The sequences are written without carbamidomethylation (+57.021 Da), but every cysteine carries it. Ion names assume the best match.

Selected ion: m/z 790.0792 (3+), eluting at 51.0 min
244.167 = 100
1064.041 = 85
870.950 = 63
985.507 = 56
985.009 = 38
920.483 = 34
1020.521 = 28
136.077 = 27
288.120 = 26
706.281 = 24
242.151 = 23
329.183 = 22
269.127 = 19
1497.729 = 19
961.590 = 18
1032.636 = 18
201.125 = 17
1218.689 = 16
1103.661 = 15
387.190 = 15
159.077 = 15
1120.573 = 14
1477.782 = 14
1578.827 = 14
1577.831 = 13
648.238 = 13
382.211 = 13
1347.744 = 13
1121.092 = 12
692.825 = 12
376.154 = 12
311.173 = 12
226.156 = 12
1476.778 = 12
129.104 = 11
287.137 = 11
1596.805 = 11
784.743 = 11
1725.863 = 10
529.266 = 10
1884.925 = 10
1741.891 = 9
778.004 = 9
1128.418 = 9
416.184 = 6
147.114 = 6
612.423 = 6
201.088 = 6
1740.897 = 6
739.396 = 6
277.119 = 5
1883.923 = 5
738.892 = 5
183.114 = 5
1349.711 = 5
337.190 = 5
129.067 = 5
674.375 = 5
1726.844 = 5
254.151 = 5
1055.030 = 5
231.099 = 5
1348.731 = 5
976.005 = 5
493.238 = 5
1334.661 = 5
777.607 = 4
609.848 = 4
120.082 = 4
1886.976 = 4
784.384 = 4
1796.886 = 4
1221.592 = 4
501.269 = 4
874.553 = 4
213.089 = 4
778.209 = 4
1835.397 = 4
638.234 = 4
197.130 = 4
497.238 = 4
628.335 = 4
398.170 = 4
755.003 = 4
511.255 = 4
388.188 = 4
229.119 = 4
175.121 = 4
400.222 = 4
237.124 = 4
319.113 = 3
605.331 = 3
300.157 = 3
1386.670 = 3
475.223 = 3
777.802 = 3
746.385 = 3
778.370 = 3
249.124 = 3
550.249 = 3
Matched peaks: 612.423 (y(5)) | 874.553 (y(7) +YV) | 961.590 (y(8) +S) | 1032.636 (y(9) +A) | 1103.661 (y(10) +A) | 1218.689 (y(11) +D) | 609.848 (y(11)²⁺) | 1347.744 (y(12) +E) | 674.375 (y(12)²⁺) | 1476.778 (y(13) +E) | 738.892 (y(13)²⁺) | 1577.831 (y(14) +T) | 1740.897 (y(15) +Y) | 870.950 (y(15)²⁺) | 920.483 (y(16)²⁺ +V) | 985.009 (y(17)²⁺ +E) | 1020.521 (y(18)²⁺ +A) | 1064.041 (y(19)²⁺ +S) | 1120.573 (y(20)²⁺ +I) | 129.067 (b(2) +GA) | 242.151 (b(3) +I) | 329.183 (b(4) +S) | 400.222 (b(5) +A) | 529.266 (b(6) +E) | 628.335 (b(7) +V) | 976.005 (y(17)-H2O²⁺) | 1055.030 (y(19)-H2O²⁺) | 311.173 (b(4)-H2O) | 382.211 (b(5)-H2O) | 511.255 (b(6)-H2O) | 501.269 (a(6)) | 159.077 (int(SA)) | 183.114 (int(IS-H2O)) | 201.088 (int(AE)) | 201.125 (int(IS)) | 213.089 (int(TE-H2O)) | 229.119 (int(EV)) | 231.099 (int(TE)) | 288.120 (int(SAE)) | 300.157 (int(AEV)) | 387.190 (int(SAEV)) | 136.077 (Y immonium) | 739.396 (y(13)²⁺ iso1) | 985.507 (y(17)²⁺ iso1) | 1477.782 (y(13) iso1) | 1578.827 (y(14) iso1) | 1741.891 (y(15) iso1)
Leading candidate: GAISAEVYTEEDAASYVRKVIP
Conf.: 99%
PTMs: none | Elemental formula: C105H166N26O36 | Backbone bonds with an ion: 15 of 21 | Source protein: cAMP-dependent protein kinase type I-alpha regulatory subunit (PRKAR1A, P10644)

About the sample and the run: Organism(s): Homo sapiens. Precursor fragmentation: HCD.